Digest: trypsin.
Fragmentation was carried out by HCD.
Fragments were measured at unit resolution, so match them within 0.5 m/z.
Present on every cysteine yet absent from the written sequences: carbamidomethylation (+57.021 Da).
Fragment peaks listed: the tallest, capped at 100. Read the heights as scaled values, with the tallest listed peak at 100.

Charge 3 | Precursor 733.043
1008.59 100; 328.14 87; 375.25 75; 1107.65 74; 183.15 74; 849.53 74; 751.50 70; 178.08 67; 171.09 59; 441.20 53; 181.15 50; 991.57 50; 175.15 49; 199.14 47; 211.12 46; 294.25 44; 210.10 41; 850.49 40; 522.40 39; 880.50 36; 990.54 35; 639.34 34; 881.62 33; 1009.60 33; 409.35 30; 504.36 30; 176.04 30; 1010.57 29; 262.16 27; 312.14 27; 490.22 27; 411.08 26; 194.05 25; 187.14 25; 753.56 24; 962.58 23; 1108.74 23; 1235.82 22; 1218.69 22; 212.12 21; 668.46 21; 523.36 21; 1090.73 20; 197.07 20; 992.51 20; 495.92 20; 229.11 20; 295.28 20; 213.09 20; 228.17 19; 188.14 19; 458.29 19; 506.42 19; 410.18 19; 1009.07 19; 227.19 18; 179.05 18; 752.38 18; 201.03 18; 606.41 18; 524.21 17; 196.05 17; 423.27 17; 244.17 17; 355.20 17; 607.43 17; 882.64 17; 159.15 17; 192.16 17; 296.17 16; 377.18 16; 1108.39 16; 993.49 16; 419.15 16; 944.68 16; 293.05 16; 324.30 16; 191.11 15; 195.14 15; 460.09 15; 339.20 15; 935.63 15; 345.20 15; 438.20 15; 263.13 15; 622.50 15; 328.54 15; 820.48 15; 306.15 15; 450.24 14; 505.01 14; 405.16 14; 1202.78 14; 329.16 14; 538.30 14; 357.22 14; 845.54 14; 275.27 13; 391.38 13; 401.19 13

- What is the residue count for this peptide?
  It contains 19 residues.

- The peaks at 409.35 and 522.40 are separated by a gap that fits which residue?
  The observed gap, 113.05, agrees with the residue mass of leucine or isoleucine (L/I), 113.08.

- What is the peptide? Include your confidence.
  PLPTLPDDIQVQENFDLSR (high)

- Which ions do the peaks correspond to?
  - y1, 175.15
- y2, 262.16
- y3, 375.25
- y4, 490.22
- y6, 751.50
- y7, 880.50
- y8, 1008.59
- y8++, 505.01
- y9, 1107.65
- b2, 211.12
- b4, 409.35
- b5, 522.40
- b8, 849.53
- b9, 962.58
- b10, 1090.73
- y10-NH3, 1218.69
- b5-H2O, 504.36
- b15-H2O++, 845.54
- a2, 183.15
- y6 isotope, 752.38
- b8 isotope, 850.49

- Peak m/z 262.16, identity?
  At m/z 262.16 the ion is y2, which denotes the last 2 residues (SR), charge 1+.

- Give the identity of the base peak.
  The peak at m/z 1008.59 is the ion y8, which here means the last 8 residues (QENFDLSR), charge 1+.